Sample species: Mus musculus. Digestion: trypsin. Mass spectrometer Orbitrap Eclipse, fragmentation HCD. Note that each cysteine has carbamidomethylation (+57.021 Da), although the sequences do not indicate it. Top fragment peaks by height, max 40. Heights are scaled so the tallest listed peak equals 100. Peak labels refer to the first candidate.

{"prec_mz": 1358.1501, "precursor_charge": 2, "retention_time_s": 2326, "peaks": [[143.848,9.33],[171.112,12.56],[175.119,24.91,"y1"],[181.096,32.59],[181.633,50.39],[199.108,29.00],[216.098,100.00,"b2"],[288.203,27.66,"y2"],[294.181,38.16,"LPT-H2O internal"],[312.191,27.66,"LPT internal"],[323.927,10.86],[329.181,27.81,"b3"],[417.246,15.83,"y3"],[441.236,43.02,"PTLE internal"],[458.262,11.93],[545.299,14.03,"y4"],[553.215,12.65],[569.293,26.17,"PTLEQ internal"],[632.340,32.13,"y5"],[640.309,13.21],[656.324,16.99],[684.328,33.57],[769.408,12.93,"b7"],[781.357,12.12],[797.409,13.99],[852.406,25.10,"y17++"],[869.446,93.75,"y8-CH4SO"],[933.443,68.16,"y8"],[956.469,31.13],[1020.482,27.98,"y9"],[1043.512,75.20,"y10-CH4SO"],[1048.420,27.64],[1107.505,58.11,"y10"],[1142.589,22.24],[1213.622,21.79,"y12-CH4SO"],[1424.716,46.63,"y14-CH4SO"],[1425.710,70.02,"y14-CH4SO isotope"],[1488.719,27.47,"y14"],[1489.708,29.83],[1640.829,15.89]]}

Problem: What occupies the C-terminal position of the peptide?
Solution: Residue: arginine (R).

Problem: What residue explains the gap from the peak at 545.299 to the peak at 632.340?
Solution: Delta = 87.041; match: serine (S) (residue mass 87.032).

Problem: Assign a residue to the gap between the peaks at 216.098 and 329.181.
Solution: The two peaks differ by 113.083; this matches leucine or isoleucine (L/I), residue mass 113.084.

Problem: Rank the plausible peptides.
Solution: SQLPTLEQDGGTPNAVSSPGM[Oxidation]SQELR (prob. 98%)

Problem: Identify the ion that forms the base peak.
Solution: m/z 216.098 is due to b2, that is, the first 2 residues (SQ), charge 1+.